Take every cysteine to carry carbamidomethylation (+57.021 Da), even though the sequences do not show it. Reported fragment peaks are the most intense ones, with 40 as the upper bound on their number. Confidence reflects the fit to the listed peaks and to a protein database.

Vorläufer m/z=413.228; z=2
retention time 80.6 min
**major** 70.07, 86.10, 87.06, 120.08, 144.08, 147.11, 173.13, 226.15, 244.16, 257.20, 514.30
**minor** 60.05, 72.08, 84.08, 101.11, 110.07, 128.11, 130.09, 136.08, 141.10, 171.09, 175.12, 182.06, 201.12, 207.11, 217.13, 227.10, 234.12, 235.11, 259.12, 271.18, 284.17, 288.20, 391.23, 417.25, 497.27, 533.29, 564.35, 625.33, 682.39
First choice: SLSFFPK (low); or SISFFPK (low)
The sequence fits with Ile and with Leu.
Observed mass: 824.441 Da
Identified fragments (first sequence): 60.05 = a1, 70.07 = immonium P, 84.08 = immonium K-NH3, 86.10 = immonium L/I, 101.11 = immonium K, 120.08 = immonium F, 130.09 = y1-NH3, 147.11 = y1, 173.13 = a2, 201.12 = b2, 207.11 = SF-CO internal, 226.15 = y2-H2O, 235.11 = SF internal, 244.16 = y2, 391.23 = y3, 625.33 = y5

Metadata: Sampled organism(s): Schistosoma mansoni. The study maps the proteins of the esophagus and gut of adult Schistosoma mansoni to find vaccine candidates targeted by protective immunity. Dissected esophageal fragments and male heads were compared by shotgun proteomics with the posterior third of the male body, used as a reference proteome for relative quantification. Recorded for this sample: material: male head; time: adult, 45 days after mouse infection; sex: male. enzyme=trypsin.